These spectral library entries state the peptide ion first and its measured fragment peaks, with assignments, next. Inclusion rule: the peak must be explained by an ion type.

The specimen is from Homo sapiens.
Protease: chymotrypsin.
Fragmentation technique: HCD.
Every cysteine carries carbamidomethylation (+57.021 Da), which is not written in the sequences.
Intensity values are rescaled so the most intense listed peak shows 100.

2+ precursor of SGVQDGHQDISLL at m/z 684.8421
	132.102 = 15 = y1
	173.129 = 32 = int(IS-CO)
	201.124 = 39 = int(IS)
	228.135 = 4 = int(VQ)
	244.094 = 4 = int(QD)
	244.130 = 18 = b3
	245.187 = 39 = y2
	332.219 = 6 = y3
	372.189 = 6 = b4
	438.175 = 7 = int(QDGH)
	462.696 = 23 = b9++
	487.217 = 4 = b5
	510.233 = 4 = b10-H2O++
	519.238 = 9 = b10++
	553.749 = 37 = b11-H2O++
	562.754 = 21 = b11++
	653.302 = 4 = a7
	681.298 = 12 = b7
	809.356 = 14 = b8
	906.372 = 8 = b9-H2O
	907.364 = 4 = b9-NH3
	924.383 = 57 = b9
	997.498 = 7 = y9
	1009.473 = 12 = a10
	1019.457 = 8 = b10-H2O
	1037.467 = 49 = b10
	1106.489 = 100 = b11-H2O
	1108.532 = 6 = y10-NH3
	1124.500 = 65 = b11
	1219.573 = 10 = b12-H2O
	1237.584 = 9 = b12
ID confidence: 0.99

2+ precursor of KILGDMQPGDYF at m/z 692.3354
	136.076 = 85 = imm(Y)
	155.082 = 4 = int(PG)
	166.087 = 37 = y1
	242.187 = 4 = b2
	251.103 = 13 = int(DY-CO)
	260.107 = 7 = int(MQ)
	270.109 = 71 = int(PGD)
	279.098 = 6 = int(DY)
	286.140 = 4 = int(LGD)
	304.097 = 3 = int(GDM)
	327.276 = 3 = a3
	329.150 = 40 = y2
	336.120 = 3 = int(GDY)
	337.261 = 4 = b3-H2O
	355.271 = 10 = b3
	417.181 = 5 = int(LGDM)
	432.156 = 10 = int(GDMQ)
	433.173 = 32 = int(PGDY)
	509.310 = 5 = b5-H2O
	527.320 = 16 = b5
	580.241 = 17 = y5-H2O
	598.252 = 99 = y5
	630.366 = 3 = a6
	658.361 = 13 = b6
	708.301 = 5 = y6-H2O
	758.424 = 17 = a7
	768.409 = 10 = b7-H2O
	769.394 = 14 = b7-NH3
	786.419 = 100 = b7
	940.493 = 8 = b9
	1038.497 = 6 = b10-NH3
	1055.521 = 88 = b10
	1218.584 = 16 = b11
ID confidence: 0.99

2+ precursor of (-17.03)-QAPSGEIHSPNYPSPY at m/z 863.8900
	279.135 = 100 = y2
	366.167 = 6 = y3
	371.157 = 4 = int(PSGE)
	445.210 = 4 = y4-H2O
	463.220 = 16 = y4
	553.228 = 4 = b6
	803.371 = 15 = b8
	808.374 = 6 = y15++
	890.402 = 36 = b9
	1101.498 = 19 = b11
	1236.568 = 14 = a12
	1264.563 = 36 = b12
	1430.636 = 12 = b14-H2O
	1448.647 = 14 = b14
ID confidence: 0.99

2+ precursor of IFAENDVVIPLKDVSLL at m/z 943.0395
	173.129 = 9 = int(SL-CO)
	201.087 = 5 = int(AE)
	201.124 = 11 = int(SL)
	211.145 = 4 = int(IP)
	233.165 = 20 = a2
	245.187 = 9 = y2
	261.160 = 24 = b2
	329.147 = 6 = int(NDV)
	332.198 = 13 = b3
	339.240 = 14 = int(PLK)
	348.157 = 5 = int(FAE)
	428.216 = 7 = int(NDVV)
	430.158 = 10 = int(AEND)
	433.246 = 4 = a4
	454.268 = 12 = int(PLKD)
	461.241 = 7 = b4
	462.200 = 5 = int(FAEN)
	553.336 = 23 = int(PLKDV)
	640.369 = 21 = int(PLKDVS)
	672.301 = 4 = b6-H2O
	673.285 = 10 = b6-NH3
	674.411 = 13 = y6
	690.311 = 13 = b6
	761.385 = 5 = a7
	771.370 = 4 = b7-H2O
	772.354 = 10 = b7-NH3
	789.380 = 16 = b7
	866.537 = 22 = y8-H2O
	871.423 = 13 = b8-NH3
	884.548 = 100 = y8
	888.448 = 22 = b8
	984.509 = 4 = b9-NH3
	997.632 = 37 = y9
	1001.533 = 11 = b9
	1096.701 = 21 = y10
	1195.769 = 9 = y11
	1310.797 = 7 = y12
	1424.839 = 11 = y13
	1454.791 = 4 = b13
	1553.869 = 11 = b14
	1624.915 = 7 = y15
ID confidence: 0.99

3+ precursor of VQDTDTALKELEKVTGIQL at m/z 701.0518
	171.113 = 6 = int(GI)
	200.140 = 7 = a2
	211.108 = 30 = b2-NH3
	228.135 = 60 = b2
	242.150 = 34 = y2-H2O
	243.134 = 31 = y2-NH3
	244.093 = 12 = int(QD)
	260.161 = 21 = y2
	343.162 = 14 = b3
	531.315 = 8 = y5
	771.960 = 8 = y14++
	870.495 = 7 = y8-NH3
	879.998 = 12 = y16++
	880.499 = 14 = y16++ isotope
	887.522 = 6 = y8
	928.500 = 7 = y17-H2O++
	929.000 = 24 = y17-NH3++
	937.511 = 100 = y17++
	993.029 = 28 = y18-NH3++
	1000.605 = 8 = y9
	1001.540 = 23 = y18++
	1129.649 = 11 = y10
	1257.745 = 7 = y11
ID confidence: 0.99